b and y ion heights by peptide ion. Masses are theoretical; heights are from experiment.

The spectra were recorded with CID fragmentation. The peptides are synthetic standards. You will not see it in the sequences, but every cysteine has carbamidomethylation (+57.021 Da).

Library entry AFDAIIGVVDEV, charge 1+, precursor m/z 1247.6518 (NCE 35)
405.177 1 b4
518.261 8 b5
617.314 9 y6
631.345 15 b6
688.366 13 b7
730.398 22 y7
787.435 75 b8
843.482 6 y8
886.503 48 b9
914.519 2 y9
1001.530 16 b10
1029.546 4 y10
1130.573 100 b11

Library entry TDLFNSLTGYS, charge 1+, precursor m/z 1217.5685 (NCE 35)
540.266 1 y5
591.277 3 b5
627.298 2 y6
678.309 7 b6
741.341 4 y7
791.393 16 b7
888.410 4 y8
892.441 13 b8
949.463 10 b9
1112.526 100 b10

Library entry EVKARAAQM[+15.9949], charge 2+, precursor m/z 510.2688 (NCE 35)
166.053 10 y1
294.112 12 y2
328.198 5 b6²⁺
357.213 3 b3
365.149 15 y3
396.213 37 y7²⁺
428.250 4 b4
436.186 10 y4
445.747 100 y8²⁺
592.287 14 y5
655.389 12 b6
663.324 12 y6
726.426 8 b7
791.419 8 y7
854.484 10 b8